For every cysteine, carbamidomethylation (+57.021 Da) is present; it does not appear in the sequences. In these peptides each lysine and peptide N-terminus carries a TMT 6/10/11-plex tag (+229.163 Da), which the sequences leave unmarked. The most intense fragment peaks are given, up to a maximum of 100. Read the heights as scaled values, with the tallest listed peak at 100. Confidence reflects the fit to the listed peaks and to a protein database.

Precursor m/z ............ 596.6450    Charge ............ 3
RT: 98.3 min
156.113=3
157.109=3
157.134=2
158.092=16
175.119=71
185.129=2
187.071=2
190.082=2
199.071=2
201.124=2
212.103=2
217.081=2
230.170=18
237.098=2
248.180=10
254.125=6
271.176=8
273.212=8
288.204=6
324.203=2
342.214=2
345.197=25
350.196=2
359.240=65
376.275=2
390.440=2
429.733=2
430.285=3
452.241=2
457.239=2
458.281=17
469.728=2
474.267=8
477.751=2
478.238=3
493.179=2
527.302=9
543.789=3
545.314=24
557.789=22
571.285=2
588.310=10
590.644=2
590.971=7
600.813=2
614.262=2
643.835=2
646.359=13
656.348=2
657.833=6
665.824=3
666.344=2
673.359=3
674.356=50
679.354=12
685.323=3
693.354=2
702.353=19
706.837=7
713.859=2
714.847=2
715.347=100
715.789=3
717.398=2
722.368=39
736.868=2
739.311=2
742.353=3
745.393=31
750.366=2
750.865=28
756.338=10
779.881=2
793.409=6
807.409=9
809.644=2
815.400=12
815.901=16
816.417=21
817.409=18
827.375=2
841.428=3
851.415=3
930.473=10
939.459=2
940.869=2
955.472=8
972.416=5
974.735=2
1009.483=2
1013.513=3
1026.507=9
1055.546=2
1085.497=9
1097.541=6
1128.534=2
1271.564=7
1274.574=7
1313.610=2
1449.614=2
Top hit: DLSEAANRNNDALR - 99%
Elemental formula: C69[13C]4H123N24[15N]O27
Theoretical neutral mass: 1786.9125 Da
Cleavages seen: 12 of 13
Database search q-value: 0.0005
Protein: Vimentin (VIM, P08670)
Taxon: Homo sapiens
Specificity: one end was not made by the enzyme
Peak assignments: 715.347 b11^2+; 175.119 y1; 359.240 y3; 674.356 b4; 722.368 y13^2+; 745.393 b5; 750.865 b12^2+; 345.197 b1; 545.314 b3; 557.789 y10^2+; 702.353 y6; 230.170 whole tag; 458.281 b2; 158.092 y1-17; 646.359 a4; 588.310 y5; 930.473 b7; 807.409 b13^2+; 527.302 b3-18; 1026.507 y9-17; 474.267 y4; 955.472 y8-17; 271.176 y2-17; 590.971 precursor-17^3+; 706.837 b11-17^2+; 657.833 b10^2+; 288.204 y2; 1097.541 y10-17; 742.353 b12-17^2+; 685.323 y6-17; 841.428 y7-17; 430.285 a2; 478.238 y8-17^2+; 665.824 y12^2+; 543.789 b8^2+; 157.109 y1-18; 185.129 internal AL; 342.214 y3-17; 157.134 internal AL-28; 656.348 b4-18; 571.285 y5-17; 717.398 a5; 199.071 internal SE-18; 201.124 internal LS; 217.081 internal SE; 1313.610 y12-17; 713.859 y13-17^2+; 429.733 y7^2+; 590.644 precursor-18^3+; 600.813 b9^2+; 457.239 y4-17; 187.071 internal DA; 477.751 y8-18^2+

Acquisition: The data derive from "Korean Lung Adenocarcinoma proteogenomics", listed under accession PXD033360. Taxon: Homo sapiens. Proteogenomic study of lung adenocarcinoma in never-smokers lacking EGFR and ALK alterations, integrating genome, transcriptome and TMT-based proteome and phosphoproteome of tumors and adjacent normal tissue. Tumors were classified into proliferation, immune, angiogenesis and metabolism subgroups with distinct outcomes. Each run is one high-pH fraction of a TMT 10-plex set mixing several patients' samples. Sample details: material: lung tissue; clinical group: never-smoker lung adenocarcinoma without EGFR or ALK alteration; extract: tryptic peptides, high-pH reversed-phase fraction, global proteome; fraction: 22. Digestion of the proteins employed trypsin. The mass spectrometer used was Q Exactive, with HCD as the fragmentation method.